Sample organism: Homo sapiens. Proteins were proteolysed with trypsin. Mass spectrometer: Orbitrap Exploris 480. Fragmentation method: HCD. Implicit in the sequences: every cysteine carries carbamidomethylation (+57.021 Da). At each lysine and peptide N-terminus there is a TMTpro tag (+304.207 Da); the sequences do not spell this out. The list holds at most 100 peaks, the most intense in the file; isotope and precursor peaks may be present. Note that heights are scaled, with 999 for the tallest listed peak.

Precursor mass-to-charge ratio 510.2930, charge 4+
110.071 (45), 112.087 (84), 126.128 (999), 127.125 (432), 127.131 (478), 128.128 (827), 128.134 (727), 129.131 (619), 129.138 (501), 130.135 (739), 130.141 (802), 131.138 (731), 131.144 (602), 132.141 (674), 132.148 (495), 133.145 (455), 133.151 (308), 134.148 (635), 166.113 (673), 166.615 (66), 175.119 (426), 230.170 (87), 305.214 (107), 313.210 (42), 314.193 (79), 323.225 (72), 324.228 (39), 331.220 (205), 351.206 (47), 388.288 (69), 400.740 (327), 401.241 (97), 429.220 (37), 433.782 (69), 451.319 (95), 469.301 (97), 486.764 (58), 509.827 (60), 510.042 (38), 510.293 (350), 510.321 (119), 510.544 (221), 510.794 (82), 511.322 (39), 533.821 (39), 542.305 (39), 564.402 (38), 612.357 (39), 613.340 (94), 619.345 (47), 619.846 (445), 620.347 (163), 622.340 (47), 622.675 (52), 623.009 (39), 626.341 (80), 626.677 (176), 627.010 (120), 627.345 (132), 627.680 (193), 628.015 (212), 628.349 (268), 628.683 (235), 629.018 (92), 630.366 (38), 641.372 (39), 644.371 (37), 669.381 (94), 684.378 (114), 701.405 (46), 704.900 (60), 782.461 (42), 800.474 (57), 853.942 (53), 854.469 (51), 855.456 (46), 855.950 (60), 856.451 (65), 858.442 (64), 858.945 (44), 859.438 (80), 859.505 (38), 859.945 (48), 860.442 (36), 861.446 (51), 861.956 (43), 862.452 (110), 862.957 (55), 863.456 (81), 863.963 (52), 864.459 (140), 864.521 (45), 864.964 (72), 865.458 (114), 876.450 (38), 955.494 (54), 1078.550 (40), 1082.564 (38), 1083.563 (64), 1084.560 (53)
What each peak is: 175.12: y1+ +R | 331.22: y2+ +R | 166.11: y2++ | 630.37: y5+ +ALN(+0.98) | 701.41: y6+ +A | 351.21: y6++ | 800.47: y7+ +V | 400.74: y7++ | 486.76: y9++ +GD | 433.78: b2++ +EK | 469.30: b3++ +A | 533.82: b4++ +E | 619.85: b6++ +GD | 669.38: b7++ +V | 704.90: b8++ +A | 854.47: b11++ +ALN(+0.98) | 313.21: y2-H2O+ | 314.19: y2-NH3+ | 429.22: y3-NH3+ | 542.31: y4-NH3+ | 613.34: y5-NH3+ | 684.38: y6-NH3+ | 955.49: y9-NH3+ | 510.29: prec++++ | 112.09: immonium R-NH3 | 305.21: whole tag | 126.13: tag reporter | 127.13: tag reporter | 127.13: tag reporter | 128.13: tag reporter | 128.13: tag reporter | 129.13: tag reporter | 129.14: tag reporter | 130.14: tag reporter | 130.14: tag reporter | 131.14: tag reporter | 131.14: tag reporter | 132.14: tag reporter | 132.15: tag reporter | 133.15: tag reporter | 133.15: tag reporter | 134.15: tag reporter | 166.62: y2++ isotope | 401.24: y7++ isotope | 510.54: prec++++ isotope | 510.79: prec++++ 2nd isotope | 620.35: b6++ isotope
Candidates: {"EKAEGDVAALN(+0.98)RR": "secure, 99%"}
PTMs: deamidation on N11
Formula: C74[13C]14H150N22[15N]4O28
Precursor error: -1.7 ppm
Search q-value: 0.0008
Protein: Tropomyosin alpha-4 chain (TPM4, P67936)
Residues: 43-55
Measured neutral mass: 2037.143 Da
Residues whose order the peaks leave open: E1-K2, G5-D6, A9-N11